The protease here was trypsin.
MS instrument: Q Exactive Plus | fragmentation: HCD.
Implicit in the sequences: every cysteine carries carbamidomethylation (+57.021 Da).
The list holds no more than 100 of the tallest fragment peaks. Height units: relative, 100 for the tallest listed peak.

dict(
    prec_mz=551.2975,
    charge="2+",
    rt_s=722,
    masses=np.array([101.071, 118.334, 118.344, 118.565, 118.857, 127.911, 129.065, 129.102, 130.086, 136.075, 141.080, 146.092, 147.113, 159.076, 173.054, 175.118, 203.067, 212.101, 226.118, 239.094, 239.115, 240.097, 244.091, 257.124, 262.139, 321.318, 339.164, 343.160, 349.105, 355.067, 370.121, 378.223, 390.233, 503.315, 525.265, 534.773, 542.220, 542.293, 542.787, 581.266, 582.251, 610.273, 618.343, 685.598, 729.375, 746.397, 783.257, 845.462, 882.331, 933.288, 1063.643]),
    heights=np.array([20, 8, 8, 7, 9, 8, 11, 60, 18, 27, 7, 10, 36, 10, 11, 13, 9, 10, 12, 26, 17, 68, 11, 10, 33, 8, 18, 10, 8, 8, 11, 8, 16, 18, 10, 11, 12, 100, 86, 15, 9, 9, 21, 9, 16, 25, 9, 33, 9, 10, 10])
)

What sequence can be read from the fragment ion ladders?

The precursor at m/z 551.2975, charge 2+, has a neutral mass of 1100.580 Da.

With water plus a proton (19.018) as the starting point, the y ladder from the C-terminus reads:
y1 147.113: +128.095 = K
y2 262.139: +115.026 = D
y3 390.233: +128.094 = K
y4 503.315: +113.082 = L/I
y5 618.343: +115.028 = D
y6 746.397: +128.054 = Q
y7 845.462: +99.065 = V
Delta (MH+ - last y): 256.13 = tentatively Q + Q

So far the sequence reads [gap 256.13]VQDLKDK, with masses in place of the unread parts. Mass does not tell L from I, so L stands for either.

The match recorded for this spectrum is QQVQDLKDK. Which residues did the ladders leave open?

- QQ: calculated 256.117, observed 256.13
Its calculated mass is 1100.583 Da, and the precursor gives 1100.580.

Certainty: 0.99
Interpreted peaks:
p-18^2 542.293
p-17^2 542.787
b2-17 240.097
y1-18 129.102
y1 147.113
y7 845.462
y2 262.139
y6 746.397
y5 618.343
a1 101.071
y4 503.315
b3-17 339.164
y1-17 130.086
b2-18 239.115
y3 390.233
y6-17 729.375
b5-18 581.266
internal QD 244.091
b2 257.124
internal VQD 343.160
b5-17 582.251